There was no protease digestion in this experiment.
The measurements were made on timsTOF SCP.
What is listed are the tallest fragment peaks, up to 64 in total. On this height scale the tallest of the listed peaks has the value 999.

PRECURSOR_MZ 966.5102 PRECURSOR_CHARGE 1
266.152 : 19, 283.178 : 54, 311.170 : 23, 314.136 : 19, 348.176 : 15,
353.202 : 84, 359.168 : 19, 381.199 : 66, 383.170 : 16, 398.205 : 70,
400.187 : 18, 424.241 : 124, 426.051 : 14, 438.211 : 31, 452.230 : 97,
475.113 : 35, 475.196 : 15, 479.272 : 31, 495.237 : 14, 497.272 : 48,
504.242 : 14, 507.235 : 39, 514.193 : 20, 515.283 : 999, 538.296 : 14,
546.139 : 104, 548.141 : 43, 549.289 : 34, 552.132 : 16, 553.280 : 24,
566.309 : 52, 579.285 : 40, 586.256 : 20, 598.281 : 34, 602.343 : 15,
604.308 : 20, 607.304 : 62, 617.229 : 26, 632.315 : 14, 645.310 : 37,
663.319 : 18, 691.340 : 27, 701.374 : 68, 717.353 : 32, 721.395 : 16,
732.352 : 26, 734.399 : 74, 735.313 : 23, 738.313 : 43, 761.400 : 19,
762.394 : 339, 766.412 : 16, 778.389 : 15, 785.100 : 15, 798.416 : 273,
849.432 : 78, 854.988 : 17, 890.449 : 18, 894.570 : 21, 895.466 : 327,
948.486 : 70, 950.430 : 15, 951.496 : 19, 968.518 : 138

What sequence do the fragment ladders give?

Precursor (1+) at m/z 966.5102: neutral mass 965.503 Da.

y ions, from the C-terminus, starting at water plus a proton (19.018):
y(n) 515.283: +496.265 = a gap that this step does not resolve
y(n) 701.374: +186.091 = W
y(n) 798.416: +97.042 = P
y(n) 895.466: +97.050 = P
MH+ minus the last y ion: 71.04 = A

Reading the b ions from the N-terminus, with a proton (1.007) as the start:
b(n) 266.152: +265.145 = a mass that would fit H + K
b(n) 452.230: +186.078 = W
b(n) 549.289: +97.059 = P
b(n) 663.319: +114.030 = a gap consistent with N, or G + G
b(n) 762.394: +99.075 = V
b(n) 849.432: +87.038 = S
Delta (MH+ - H2O - last b): 99.07 = V

Partial sequence: APPWP(114.030 Da)VSV.

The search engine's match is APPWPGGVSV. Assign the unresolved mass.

GG accounts for the 114.030 gap (calc. 114.043).
The peptide's calculated mass is 965.497 Da.

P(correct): 0.99
Fragment assignments:
* 515.283 = y6+
* 762.394 = b8+
* 895.466 = y9+
* 798.416 = y8+
* 424.241 = a4+
* 452.230 = b4+
* 849.432 = b9+
* 734.399 = a8+
* 398.205 = int(PGGVS)
* 948.486 = precursor-H2O+
* 701.374 = y7+
* 381.199 = int(PPW)
* 497.272 = y6-H2O+
* 645.310 = b7-H2O+
* 549.289 = b5+
* 438.211 = int(PWPG)
* 311.170 = int(PGGV)
* 266.152 = b3+
* 663.319 = b7+
* 495.237 = int(PWPGG)